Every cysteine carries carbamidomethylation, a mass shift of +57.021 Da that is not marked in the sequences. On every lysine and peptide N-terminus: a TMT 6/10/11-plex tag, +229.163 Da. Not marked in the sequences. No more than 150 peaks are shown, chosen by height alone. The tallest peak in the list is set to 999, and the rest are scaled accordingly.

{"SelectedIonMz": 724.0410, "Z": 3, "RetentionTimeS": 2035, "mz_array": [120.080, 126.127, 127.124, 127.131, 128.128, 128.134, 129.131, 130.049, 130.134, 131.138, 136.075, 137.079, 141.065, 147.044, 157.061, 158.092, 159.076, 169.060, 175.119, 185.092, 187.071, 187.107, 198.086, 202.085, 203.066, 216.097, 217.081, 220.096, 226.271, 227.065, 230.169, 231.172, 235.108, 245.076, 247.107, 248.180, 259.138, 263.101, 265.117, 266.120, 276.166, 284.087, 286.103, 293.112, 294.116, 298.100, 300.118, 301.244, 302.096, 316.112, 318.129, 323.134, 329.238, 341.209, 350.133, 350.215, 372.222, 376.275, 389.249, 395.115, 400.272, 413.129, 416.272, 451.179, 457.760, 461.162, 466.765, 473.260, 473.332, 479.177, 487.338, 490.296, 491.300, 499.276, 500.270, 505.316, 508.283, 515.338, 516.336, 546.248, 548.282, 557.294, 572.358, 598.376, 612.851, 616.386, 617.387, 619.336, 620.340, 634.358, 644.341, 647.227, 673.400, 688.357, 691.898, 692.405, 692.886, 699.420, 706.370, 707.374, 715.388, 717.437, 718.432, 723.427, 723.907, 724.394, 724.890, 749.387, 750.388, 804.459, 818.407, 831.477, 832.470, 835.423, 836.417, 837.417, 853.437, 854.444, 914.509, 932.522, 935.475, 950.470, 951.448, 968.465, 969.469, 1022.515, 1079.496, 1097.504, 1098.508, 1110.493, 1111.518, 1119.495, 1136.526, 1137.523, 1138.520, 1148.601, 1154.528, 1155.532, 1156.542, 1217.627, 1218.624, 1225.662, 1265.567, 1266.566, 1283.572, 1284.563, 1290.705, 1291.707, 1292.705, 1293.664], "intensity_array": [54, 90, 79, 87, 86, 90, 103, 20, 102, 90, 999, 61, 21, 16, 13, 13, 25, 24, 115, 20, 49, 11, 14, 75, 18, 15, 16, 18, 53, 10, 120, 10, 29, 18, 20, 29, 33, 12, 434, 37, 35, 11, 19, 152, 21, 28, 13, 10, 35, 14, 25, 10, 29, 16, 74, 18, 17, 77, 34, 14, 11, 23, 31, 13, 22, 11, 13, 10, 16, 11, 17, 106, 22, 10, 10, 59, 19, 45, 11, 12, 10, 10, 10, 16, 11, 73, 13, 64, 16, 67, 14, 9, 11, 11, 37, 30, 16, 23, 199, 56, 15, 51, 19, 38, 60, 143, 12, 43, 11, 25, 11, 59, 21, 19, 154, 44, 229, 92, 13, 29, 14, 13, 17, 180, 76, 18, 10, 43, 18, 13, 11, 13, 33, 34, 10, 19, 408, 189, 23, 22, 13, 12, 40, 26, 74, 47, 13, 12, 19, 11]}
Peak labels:
  126.127 reporter ion
  127.124 reporter ion
  127.131 reporter ion
  128.128 reporter ion
  128.134 reporter ion
  129.131 reporter ion
  130.134 reporter ion
  131.138 reporter ion
  230.169 whole tag
  231.172 whole tag isotope
  301.244 a1
  329.238 b1
  376.275 y1
  416.272 b2
  487.338 a3
  505.316 y2
  515.338 b3
  516.336 b3 isotope
  598.376 b4-H2O
  616.386 b4
  617.387 b4 isotope
  634.358 y3
  699.420 b5-H2O
  717.437 b5
  749.387 y4
  750.388 y4 isotope
  818.407 y5-H2O
  831.477 b6
  836.417 y5
  837.417 y5 isotope
  914.509 b7-H2O
  932.522 b7
  935.475 y6
  1022.515 y7
  1148.601 b9
  1217.627 b10-H2O
  1218.624 b10-H2O isotope
Match: VSVTTNTTDSVSDEEK
Estimated probability: 0.99
Other possibilities: -
Mods: only the fixed ones
Formula: C84[13C]8H154N20[15N]2O37
Explained intensity: 24%
Protein: Dual E2 ubiquitin-conjugating enzyme/E3 ubiquitin-protein ligase BIRC6 (BIRC6, Q9NR09)
Residues: 2944-2959
Protein's organism: Homo sapiens
Measured neutral mass: 2169.101 Da
Residues whose order the peaks leave open: T8-D9

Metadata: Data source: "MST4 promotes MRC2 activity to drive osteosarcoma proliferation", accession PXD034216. Organism: Homo sapiens. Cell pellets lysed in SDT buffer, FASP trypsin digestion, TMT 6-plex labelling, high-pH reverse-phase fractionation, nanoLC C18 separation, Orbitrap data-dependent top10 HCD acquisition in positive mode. Enzyme: trypsin. Precursors were fragmented using HCD; instrument: Orbitrap Fusion.